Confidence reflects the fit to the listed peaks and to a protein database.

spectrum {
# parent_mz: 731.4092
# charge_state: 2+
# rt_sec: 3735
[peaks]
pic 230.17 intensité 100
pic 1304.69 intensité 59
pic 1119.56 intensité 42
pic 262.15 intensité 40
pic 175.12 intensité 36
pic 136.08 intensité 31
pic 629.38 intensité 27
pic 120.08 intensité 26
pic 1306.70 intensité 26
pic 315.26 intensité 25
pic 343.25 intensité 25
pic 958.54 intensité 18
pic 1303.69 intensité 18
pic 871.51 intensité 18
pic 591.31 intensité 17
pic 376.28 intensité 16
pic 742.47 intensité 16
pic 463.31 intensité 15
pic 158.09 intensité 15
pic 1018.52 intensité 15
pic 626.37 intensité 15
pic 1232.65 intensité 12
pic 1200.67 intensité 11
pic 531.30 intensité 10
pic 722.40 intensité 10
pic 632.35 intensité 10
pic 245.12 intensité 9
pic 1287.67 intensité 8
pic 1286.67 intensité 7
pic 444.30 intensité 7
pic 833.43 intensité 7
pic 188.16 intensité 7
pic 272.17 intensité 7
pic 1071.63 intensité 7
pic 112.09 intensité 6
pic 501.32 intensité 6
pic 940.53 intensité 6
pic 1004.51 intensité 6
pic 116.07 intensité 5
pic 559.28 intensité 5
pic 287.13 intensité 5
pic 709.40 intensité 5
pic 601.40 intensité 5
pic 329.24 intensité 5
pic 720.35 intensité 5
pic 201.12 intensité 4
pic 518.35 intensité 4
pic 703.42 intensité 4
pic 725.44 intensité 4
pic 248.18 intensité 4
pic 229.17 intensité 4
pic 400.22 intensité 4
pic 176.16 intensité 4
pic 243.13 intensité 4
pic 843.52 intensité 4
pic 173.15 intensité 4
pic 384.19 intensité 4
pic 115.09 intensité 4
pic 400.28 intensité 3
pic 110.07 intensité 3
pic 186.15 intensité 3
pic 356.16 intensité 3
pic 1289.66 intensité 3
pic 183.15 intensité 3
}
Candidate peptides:
1) [TMT6plex]-ITGQLESLESR, probability 0.99
Modifications: a TMT 6/10/11-plex tag on the N-terminus; Precursor mass error: +0.1 ppm; Intensity explained: 59%; Bonds covered: 10 of 10; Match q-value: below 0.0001; Protein match: Microtubule-actin cross-linking factor 1, isoforms 6/7 (MACF1, O94854); Location: 1550-1560; Precursor neutral mass: 1460.804 Da; Stretches of unproven order: none
Fragment ions: Imm-R-NH3 at 112.09; y1-NH3 at 158.09; y1 at 175.12; int SL at 201.12; whole tag at 230.17; int LE at 243.13; y2-NH3 at 245.12; y2 at 262.15; int TGQ at 287.13; a1 at 315.26; b1 at 343.25; int TGQL at 400.22; b2 at 444.30; b3 at 501.32; y5 at 591.31; b4 at 629.38; y6 at 720.35; p-H2O 2+ at 722.40; b5-NH3 at 725.44; b5 at 742.47; y7 at 833.43; a6 at 843.52; b6 at 871.51; b7-H2O at 940.53; b7 at 958.54; y9 at 1018.52; b8 at 1071.63; y10 at 1119.56; b9 at 1200.67

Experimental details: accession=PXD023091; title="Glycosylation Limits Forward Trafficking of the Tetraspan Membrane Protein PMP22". Organism: Homo sapiens. Sample details: strain: HEK293; material: cell lysate; treatment: anti-myc co-immunoprecipitation (PMP22 bait); extract: anti-myc immunoprecipitate; method: TMT 6-plex, MudPIT LC-MS/MS. The digest was prepared with trypsin. Fragmented by HCD.